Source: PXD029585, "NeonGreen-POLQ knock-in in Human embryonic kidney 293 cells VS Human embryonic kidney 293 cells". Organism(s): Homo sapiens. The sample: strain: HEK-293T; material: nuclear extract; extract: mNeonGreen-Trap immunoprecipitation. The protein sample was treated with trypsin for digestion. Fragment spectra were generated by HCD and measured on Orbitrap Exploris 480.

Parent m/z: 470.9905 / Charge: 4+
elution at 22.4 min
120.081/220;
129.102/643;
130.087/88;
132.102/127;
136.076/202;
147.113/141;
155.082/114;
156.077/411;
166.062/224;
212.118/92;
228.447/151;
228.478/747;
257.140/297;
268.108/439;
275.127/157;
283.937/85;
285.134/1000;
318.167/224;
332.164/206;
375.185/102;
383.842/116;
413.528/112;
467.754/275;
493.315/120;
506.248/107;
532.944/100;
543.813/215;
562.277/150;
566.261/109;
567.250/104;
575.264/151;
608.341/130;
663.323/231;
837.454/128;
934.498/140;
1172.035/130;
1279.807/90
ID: FHPDKNHAPGATDAFKK
Match probability: 90%
Mods: none
Chemical formula: C85H125N25O24
Explained intensity: 43%
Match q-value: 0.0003
Observed mass: 1879.933 Da
Assigned peaks:
120.081 → imm(F)
129.102 → y1-H2O
130.087 → y1-NH3
147.113 → y1
257.140 → a2
285.134 → b2
467.754 → y9²⁺
493.315 → y4
532.944 → y15³⁺
608.341 → y5
663.323 → int(PDKNHA)
837.454 → y8
934.498 → y9